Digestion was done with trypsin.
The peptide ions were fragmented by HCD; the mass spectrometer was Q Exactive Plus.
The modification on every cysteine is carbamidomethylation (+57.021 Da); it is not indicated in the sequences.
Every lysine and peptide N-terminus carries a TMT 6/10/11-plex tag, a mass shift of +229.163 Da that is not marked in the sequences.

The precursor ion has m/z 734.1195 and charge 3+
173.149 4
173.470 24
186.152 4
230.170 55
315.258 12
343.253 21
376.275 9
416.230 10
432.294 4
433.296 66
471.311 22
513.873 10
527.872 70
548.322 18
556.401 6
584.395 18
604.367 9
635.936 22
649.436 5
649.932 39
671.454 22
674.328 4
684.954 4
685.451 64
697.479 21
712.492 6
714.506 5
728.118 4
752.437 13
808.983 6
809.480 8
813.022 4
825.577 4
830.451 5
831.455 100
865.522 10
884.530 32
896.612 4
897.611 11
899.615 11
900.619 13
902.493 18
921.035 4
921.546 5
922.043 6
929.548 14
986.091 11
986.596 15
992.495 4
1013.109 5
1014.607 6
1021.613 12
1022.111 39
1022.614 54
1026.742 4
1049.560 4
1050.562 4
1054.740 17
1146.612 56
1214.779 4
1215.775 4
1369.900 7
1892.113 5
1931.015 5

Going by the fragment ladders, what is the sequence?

Precursor: m/z 734.1195; charge: 3+; neutral mass: 2199.337 Da.

Stepping through the y ions from the C-terminus, beginning from water plus a proton (19.018):
y1 376.275: +357.257 = K(+229.16)
y2 433.296: +57.021 = G
y3 548.322: +115.026 = D
y5 831.455: +283.133 = a mass that would fit P + W
y6 902.493: +71.038 = A
y7 1049.560: +147.067 = F
y8 1146.612: +97.052 = P
What is left from the last y ion to MH+: 1053.73 = a stretch of undetermined residues

The b-ion series, read from the N-terminus, with a start of 1.007 (one proton):
b1 343.253: +342.246 = L/I with the terminal +229.16
b2 471.311: +128.058 = Q
b3 584.395: +113.084 = L/I
b4 697.479: +113.084 = L/I
b5 1054.740: +357.261 = K(+229.16)
b(n) 1369.900: +315.160 = a stretch of undetermined residues

Partial sequence: LQLLKPFA<283.133>DGK. Read L as L or I.

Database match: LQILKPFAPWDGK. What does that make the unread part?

283.133 Da is PW, whose residues add up to 283.132.
Calculated mass 2199.339 Da; observed 2199.337 Da.

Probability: 99%
Marked peaks: [(230.170, "tag ion"), (315.258, "a1"), (343.253, "b1"), (376.275, "y1"), (416.230, "y5^2"), (433.296, "y2"), (471.311, "b2"), (527.872, "b5^2"), (548.322, "y3"), (556.401, "a3"), (584.395, "b3"), (649.932, "b7^2"), (685.451, "b8^2"), (697.479, "b4"), (712.492, "internal-QILK"), (728.118, "p-H2O^3"), (752.437, "y9^2"), (808.983, "y10^2"), (809.480, "y10^2+i"), (831.455, "y5"), (865.522, "y11^2"), (884.530, "b11^2"), (902.493, "y6"), (921.035, "y12-NH3^2"), (929.548, "y12^2"), (1026.742, "a5"), (1049.560, "y7"), (1050.562, "y7+i"), (1054.740, "b5"), (1146.612, "y8"), (1369.900, "b8")]